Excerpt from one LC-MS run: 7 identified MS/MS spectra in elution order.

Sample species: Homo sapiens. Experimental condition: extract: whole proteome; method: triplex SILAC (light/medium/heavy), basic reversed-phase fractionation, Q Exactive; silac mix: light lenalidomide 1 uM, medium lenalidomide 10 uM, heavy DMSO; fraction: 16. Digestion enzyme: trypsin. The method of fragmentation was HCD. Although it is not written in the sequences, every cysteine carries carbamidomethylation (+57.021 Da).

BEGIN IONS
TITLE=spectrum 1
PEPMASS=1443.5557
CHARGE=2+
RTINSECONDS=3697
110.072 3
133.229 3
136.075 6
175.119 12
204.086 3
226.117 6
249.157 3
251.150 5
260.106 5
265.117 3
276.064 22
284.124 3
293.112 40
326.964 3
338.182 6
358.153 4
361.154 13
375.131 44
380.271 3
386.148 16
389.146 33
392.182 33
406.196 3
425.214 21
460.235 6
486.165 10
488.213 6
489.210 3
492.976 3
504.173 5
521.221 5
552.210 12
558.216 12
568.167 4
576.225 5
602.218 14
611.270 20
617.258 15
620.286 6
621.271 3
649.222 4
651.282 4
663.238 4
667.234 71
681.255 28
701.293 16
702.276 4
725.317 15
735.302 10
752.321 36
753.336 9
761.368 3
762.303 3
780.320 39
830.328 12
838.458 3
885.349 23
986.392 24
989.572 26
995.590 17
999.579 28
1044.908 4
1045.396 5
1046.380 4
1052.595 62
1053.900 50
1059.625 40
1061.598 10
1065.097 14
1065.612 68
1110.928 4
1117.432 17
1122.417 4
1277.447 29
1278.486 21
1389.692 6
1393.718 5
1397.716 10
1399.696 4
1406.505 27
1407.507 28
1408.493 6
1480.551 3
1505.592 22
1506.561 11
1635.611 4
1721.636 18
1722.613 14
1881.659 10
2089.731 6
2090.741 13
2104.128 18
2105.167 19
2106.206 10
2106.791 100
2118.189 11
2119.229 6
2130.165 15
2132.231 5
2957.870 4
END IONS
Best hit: YEVCDIPQCSEVECMTCNGESYR
P(correct): 99%
Fragment assignments: 136.075 imm Y, 175.119 y1, 226.117 int PQ, 260.106 int VC, 265.117 a2, 276.064 int CD, 293.112 b2, 338.182 y2, 375.131 int VCD, 386.148 int PQC, 389.146 int EVC, 392.182 b3, 425.214 y3, 488.213 int VCDI, 504.173 int EVCD, 552.210 b4, 602.218 int PQCSE, 611.270 y5, 649.222 b5-H2O, 667.234 b5, 701.293 int PQCSEV, 725.317 y6, 752.321 a6, 762.303 b6-H2O, 780.320 b6, 885.349 y7, 986.392 y8, 1044.908 y17-H2O(2+), 1045.396 y17-NH3(2+), 1053.900 y17(2+), 1117.432 y9, 1277.447 y10, 1406.505 y11, 1407.507 y11 iso1, 1505.592 y12, 1721.636 y14, 1881.659 y15, 2089.731 y17-NH3, 2090.741 y17-NH3 iso1, 2106.791 y17

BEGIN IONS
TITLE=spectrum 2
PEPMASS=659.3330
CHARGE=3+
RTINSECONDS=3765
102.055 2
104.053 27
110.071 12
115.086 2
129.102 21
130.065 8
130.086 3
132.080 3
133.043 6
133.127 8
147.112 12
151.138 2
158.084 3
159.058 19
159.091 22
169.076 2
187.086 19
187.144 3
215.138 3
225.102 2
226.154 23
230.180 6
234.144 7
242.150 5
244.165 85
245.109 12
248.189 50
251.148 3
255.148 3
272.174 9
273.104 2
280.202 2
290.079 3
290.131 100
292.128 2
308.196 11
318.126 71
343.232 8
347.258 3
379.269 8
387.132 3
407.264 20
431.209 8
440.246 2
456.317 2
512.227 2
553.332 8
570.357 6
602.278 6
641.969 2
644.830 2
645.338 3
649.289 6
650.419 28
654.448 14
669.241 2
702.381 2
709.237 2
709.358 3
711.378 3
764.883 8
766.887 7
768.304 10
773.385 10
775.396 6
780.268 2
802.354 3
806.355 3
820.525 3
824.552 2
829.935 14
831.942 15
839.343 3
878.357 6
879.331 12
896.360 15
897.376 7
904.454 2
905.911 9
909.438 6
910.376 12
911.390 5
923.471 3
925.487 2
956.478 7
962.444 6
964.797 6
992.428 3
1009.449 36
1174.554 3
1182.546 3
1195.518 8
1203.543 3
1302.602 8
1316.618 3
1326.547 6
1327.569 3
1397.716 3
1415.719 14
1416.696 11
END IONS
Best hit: MWIQECNGHAVPPLVPK
P(correct): 99%
Fragment assignments: 102.055 imm E, 104.053 imm M, 110.071 imm H, 129.102 y1-H2O, 130.086 y1-NH3, 133.043 imm C(cam), 147.112 y1, 159.091 imm W, 226.154 y2-H2O, 242.150 int IQ, 244.165 y2, 290.079 int EC, 290.131 a2, 308.196 int PPL, 318.126 b2, 343.232 y3, 407.264 int VPPL, 431.209 b3, 456.317 y4, 650.419 y6, 709.358 y13(2+), 764.883 y14-NH3(2+), 773.385 y14(2+), 820.525 y8, 829.935 y15(2+)

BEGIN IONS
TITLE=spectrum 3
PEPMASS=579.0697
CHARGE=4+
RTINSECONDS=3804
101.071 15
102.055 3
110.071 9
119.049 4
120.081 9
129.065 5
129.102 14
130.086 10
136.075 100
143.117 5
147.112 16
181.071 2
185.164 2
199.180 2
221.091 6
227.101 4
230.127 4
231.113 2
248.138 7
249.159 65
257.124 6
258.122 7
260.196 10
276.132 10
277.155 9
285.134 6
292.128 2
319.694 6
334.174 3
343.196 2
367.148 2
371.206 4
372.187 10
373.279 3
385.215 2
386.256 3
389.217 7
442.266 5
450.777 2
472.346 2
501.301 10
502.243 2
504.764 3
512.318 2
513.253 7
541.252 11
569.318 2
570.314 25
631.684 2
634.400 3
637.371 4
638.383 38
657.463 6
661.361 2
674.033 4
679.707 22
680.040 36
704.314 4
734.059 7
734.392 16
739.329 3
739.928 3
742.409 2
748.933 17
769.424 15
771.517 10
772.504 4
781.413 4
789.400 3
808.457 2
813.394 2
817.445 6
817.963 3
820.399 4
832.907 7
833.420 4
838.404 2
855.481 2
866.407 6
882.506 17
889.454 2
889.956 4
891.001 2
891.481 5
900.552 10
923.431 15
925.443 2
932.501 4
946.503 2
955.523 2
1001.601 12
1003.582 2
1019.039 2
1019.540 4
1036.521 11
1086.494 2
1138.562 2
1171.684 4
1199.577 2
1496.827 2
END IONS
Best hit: LYGAQFHPEVGLTENGKVILK
P(correct): 99%
Fragment assignments: 101.071 imm Q, 102.055 imm E, 110.071 imm H, 120.081 imm F, 129.065 int GA, 129.102 y1-H2O, 130.086 y1-NH3, 136.075 imm Y, 147.112 y1, 221.091 int YG, 227.101 int PE, 248.138 int QF-CO, 249.159 a2, 257.124 int GAQ, 260.196 y2, 276.132 int QF, 277.155 b2, 285.134 int FH, 292.128 int YGA, 334.174 b3, 373.279 y3, 386.256 y7(2+), 442.266 y8-NH3(2+), 450.777 y8(2+), 472.346 y4, 501.301 y9(2+), 513.253 b9-H2O(2+), 657.463 y6, 679.707 y19(3+), 680.040 y19(3+) iso1, 734.059 y20(3+), 734.392 y20(3+) iso1, 739.928 y14-H2O(2+), 748.933 y14(2+), 771.517 y7, 808.457 y15-H2O(2+), 820.399 b15-NH3(2+), 891.001 y16(2+), 900.552 y8, 946.503 y17-NH3(2+), 1001.601 y9, 1171.684 y11, 1199.577 b11

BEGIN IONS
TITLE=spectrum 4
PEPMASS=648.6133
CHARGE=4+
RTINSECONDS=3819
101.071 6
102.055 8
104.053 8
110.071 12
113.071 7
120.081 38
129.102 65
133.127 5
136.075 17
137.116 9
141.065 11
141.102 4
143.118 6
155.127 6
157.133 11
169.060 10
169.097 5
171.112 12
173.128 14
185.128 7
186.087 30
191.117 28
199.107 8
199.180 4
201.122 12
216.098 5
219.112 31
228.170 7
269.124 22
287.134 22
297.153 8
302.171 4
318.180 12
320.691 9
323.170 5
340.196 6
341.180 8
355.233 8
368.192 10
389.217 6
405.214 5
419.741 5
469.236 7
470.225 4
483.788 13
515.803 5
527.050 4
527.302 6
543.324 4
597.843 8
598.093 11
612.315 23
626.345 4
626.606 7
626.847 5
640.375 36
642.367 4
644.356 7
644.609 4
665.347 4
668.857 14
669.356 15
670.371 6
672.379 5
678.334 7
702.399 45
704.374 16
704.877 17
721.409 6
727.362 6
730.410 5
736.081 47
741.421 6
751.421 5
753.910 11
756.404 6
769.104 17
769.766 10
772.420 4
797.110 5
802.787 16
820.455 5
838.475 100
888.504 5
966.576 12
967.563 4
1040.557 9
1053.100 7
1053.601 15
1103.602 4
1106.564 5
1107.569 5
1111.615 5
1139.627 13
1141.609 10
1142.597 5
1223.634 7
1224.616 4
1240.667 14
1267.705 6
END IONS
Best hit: ANTVTPAVGRLEVSMVKPTPGLTPR
P(correct): 90%
Fragment assignments: 102.055 imm E, 104.053 imm M, 169.060 b2-NH3, 186.087 b2, 269.124 b3-H2O, 287.134 b3, 302.171 int TVT, 320.691 y6(2+), 368.192 b4-H2O, 419.741 y8(2+), 469.236 b5-H2O, 470.225 b5-NH3, 483.788 y9(2+), 543.324 y5, 640.375 y6, 644.356 precursor-NH3(4+), 644.609 precursor-NH3(4+) iso1, 702.399 y20(3+), 736.081 y21(3+), 741.421 y7, 769.104 y22(3+), 802.787 y23(3+), 838.475 y8, 966.576 y9, 1053.100 y20(2+), 1053.601 y20(2+) iso1

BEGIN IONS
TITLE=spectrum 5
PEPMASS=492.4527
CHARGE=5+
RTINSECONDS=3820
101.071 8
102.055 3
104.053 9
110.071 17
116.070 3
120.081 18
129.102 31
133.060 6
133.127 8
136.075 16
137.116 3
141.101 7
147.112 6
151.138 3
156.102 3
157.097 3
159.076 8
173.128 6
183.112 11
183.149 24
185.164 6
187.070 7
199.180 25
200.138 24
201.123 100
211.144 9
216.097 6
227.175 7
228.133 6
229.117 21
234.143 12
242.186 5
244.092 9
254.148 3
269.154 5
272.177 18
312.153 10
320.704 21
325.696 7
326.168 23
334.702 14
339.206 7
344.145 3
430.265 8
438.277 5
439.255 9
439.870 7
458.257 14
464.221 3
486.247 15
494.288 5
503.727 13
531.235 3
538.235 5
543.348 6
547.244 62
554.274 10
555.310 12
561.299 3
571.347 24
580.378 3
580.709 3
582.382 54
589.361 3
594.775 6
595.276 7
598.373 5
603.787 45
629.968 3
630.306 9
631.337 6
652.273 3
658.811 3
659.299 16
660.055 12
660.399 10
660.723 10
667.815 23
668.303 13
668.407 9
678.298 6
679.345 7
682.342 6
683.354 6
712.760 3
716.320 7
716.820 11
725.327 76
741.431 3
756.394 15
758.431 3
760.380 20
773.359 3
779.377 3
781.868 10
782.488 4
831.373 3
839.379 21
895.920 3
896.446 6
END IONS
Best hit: IKESLPIDIDQLSGRDFCHSK
P(correct): 99%
Fragment assignments: 101.071 imm Q, 102.055 imm E, 110.071 imm H, 120.081 imm F, 129.102 y1-H2O, 147.112 y1, 234.143 y2, 242.186 b2, 325.696 b6-H2O(2+), 326.168 int PID, 334.702 b6(2+), 344.145 int DID, 430.265 a4, 439.255 int LPID, 458.257 b4, 503.727 y8(2+), 531.235 y4, 538.235 y9-H2O(2+), 543.348 a5, 547.244 y9(2+), 571.347 b5, 594.775 y10-H2O(2+), 595.276 y10-NH3(2+), 603.787 y10(2+), 629.968 y16(3+), 658.811 y11-H2O(2+), 659.299 y11-NH3(2+), 667.815 y11(2+), 678.298 y5, 682.342 int PIDIDQ, 716.320 y12-H2O(2+), 716.820 y12-NH3(2+), 725.327 y12(2+), 773.359 y13-NH3(2+), 781.868 y13(2+), 839.379 y14(2+), 895.920 y15(2+)

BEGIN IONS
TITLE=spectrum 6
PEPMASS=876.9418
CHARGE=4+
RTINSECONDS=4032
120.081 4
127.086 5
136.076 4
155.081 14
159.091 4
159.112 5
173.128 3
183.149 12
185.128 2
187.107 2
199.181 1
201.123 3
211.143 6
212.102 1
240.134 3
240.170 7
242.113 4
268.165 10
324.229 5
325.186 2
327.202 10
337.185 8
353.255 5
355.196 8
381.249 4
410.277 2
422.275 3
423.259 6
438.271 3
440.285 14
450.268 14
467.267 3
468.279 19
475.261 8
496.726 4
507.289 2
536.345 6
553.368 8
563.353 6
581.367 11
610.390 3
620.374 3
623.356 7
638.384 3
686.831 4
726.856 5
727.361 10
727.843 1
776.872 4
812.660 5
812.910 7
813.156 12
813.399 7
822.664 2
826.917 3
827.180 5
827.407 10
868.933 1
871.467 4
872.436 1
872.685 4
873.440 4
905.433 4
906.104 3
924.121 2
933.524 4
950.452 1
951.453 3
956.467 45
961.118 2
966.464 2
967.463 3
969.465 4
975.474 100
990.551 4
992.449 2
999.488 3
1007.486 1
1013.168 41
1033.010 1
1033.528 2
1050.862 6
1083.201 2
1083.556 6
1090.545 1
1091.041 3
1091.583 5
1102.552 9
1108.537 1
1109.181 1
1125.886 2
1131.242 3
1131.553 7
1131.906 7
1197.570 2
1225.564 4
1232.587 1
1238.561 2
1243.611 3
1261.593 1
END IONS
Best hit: LSGPILGPGSFPSDDRLSRPPPPATPSSMDVNSR
P(correct): 90%
Fragment assignments: 120.081 imm F, 127.086 int GP-CO, 155.081 int GP, 173.128 a2, 183.149 int PI-CO, 201.123 b2, 211.143 int PI, 212.102 int GPG, 240.134 b3-H2O, 242.113 int SGP, 268.165 int GPI, 324.229 int PIL, 325.186 int LGPG, 327.202 a4, 337.185 b4-H2O, 355.196 b4, 381.249 int GPIL, 440.285 a5, 450.268 b5-H2O, 468.279 b5, 475.261 y4, 496.726 y9(2+), 553.368 a6, 563.353 b6-H2O, 581.367 b6, 610.390 a7, 620.374 b7-H2O, 638.384 b7, 727.361 y20(3+), 776.872 y15(2+), 812.660 y31(4+), 812.910 y31(4+) iso1, 813.156 y31(4+) iso2, 826.917 y32(4+), 872.436 precursor-H2O(4+), 872.685 precursor-NH3(4+), 924.121 y26(3+), 956.467 y27(3+), 975.474 y28(3+), 992.449 y9, 1013.168 y29(3+), 1050.862 y30(3+), 1083.201 y31(3+), 1090.545 y20(2+), 1091.041 y20(2+) iso1, 1131.242 y33(3+), 1261.593 y12

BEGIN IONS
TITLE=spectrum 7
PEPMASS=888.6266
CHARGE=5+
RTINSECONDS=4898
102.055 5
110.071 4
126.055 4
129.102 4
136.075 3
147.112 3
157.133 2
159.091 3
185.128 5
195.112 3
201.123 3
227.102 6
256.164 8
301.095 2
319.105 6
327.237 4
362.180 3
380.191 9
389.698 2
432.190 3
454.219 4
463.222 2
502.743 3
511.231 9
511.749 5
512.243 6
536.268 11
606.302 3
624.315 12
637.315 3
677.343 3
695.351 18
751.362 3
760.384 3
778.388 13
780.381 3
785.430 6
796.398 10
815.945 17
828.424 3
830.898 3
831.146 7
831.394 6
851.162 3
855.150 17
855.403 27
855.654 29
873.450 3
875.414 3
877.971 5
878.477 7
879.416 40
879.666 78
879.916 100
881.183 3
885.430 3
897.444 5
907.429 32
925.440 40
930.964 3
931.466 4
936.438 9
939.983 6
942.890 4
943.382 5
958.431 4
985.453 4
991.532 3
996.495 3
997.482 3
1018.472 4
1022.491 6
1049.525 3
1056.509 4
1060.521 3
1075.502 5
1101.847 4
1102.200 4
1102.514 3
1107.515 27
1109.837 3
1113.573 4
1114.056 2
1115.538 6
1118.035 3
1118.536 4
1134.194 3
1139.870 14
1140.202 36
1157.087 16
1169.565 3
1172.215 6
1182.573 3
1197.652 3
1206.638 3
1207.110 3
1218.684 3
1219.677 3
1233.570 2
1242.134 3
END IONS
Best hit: ELHMLATEPPPGITCWQDKDQMDDLRAQILGGANTPYEK
P(correct): 99%
Fragment assignments: 102.055 a1, 110.071 imm H, 129.102 y1-H2O, 136.075 imm Y, 147.112 y1, 157.133 int LA-CO, 159.091 imm W, 185.128 int LA, 195.112 int PP, 227.102 int EP, 362.180 b3-H2O, 380.191 b3, 389.698 b7-H2O(2+), 432.190 int GITC, 454.219 b8-H2O(2+), 463.222 b8(2+), 502.743 b9-H2O(2+), 511.231 b4, 511.749 b9(2+), 536.268 y4, 606.302 b5-H2O, 624.315 b5, 637.315 y5, 677.343 b6-H2O, 695.351 b6, 751.362 y6, 778.388 b7-H2O, 796.398 b7, 815.945 y15(2+), 873.450 y16(2+), 879.416 y8, 897.444 a8, 907.429 b8-H2O, 925.440 b8, 930.964 y17(2+), 931.466 y17(2+) iso1, 936.438 y9, 996.495 y18(2+), 1018.472 y26(3+), 1022.491 b9, 1049.525 y10, 1060.521 y19(2+), 1107.515 y29(3+), 1118.035 y20(2+), 1118.536 y20(2+) iso1, 1139.870 y30(3+), 1140.202 y30(3+) iso1, 1172.215 y31(3+)